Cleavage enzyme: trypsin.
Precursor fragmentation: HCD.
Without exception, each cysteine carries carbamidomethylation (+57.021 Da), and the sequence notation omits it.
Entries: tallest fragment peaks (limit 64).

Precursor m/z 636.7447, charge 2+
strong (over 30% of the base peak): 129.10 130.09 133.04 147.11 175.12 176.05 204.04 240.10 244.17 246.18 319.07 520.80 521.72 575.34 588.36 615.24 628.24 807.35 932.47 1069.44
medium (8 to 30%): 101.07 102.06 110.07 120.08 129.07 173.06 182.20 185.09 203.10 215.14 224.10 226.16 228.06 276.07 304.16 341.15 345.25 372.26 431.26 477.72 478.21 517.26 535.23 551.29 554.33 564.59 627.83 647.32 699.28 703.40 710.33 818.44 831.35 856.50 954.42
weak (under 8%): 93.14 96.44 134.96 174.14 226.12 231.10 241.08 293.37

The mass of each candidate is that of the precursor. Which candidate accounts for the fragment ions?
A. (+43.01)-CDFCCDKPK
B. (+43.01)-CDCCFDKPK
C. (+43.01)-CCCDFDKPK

A ((+43.01)-CDFCCDKPK). b and y ions with a match: 11 for A, 9 for B and 6 for C.

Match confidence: confident, 99%
Explained peaks:
120.08  immonium F
129.10  y1-H2O+
130.09  y1-NH3+
133.04  immonium C(cam)
147.11  y1+
176.05  a1+
204.04  b1+
226.16  y2-H2O+
244.17  y2+
276.07  internal-CD
319.07  b2+
372.26  y3+
477.72  y7++
535.23  y8++
628.24  parent-NH3++
647.32  y5+
807.35  y6+
954.42  y7+
1069.44  y8+